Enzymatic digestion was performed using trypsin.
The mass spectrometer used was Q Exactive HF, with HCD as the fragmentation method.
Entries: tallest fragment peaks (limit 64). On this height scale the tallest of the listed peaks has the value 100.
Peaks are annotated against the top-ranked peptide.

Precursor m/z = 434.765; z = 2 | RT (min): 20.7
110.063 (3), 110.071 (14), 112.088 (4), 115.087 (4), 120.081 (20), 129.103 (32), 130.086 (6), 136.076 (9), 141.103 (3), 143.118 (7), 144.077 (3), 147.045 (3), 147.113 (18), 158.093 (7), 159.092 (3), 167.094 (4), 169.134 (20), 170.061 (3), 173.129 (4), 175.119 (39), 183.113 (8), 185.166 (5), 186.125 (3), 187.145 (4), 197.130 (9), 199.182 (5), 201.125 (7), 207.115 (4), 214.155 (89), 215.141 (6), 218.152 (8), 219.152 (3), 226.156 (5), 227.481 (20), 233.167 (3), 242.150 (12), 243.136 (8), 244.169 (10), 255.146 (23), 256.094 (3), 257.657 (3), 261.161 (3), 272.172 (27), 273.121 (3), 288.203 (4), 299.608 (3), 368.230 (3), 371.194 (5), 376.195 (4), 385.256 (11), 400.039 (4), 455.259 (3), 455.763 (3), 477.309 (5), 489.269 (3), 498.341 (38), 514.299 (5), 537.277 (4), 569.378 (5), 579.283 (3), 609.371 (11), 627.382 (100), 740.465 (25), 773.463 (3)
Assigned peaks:
  175.119 y1
  272.172 y2
  385.256 y3
  498.341 y4
  627.382 y5
  740.465 y6
  242.150 b2
  371.194 b3
  158.093 y1-NH3
  255.146 y2-NH3
  368.230 y3-NH3
  609.371 y5-H2O
  214.155 a2
  215.141 internal LE-CO
  243.136 internal LE
  112.088 imm R-NH3
Possible identities:
* QLEILPR 0.98
Modified residues: none
Formula: C39H69N11O11
Explained intensity: 57%
Backbone bonds with an ion: 6 of 6
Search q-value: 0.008
Measured neutral mass: 867.515 Da
Stretches of unproven order: none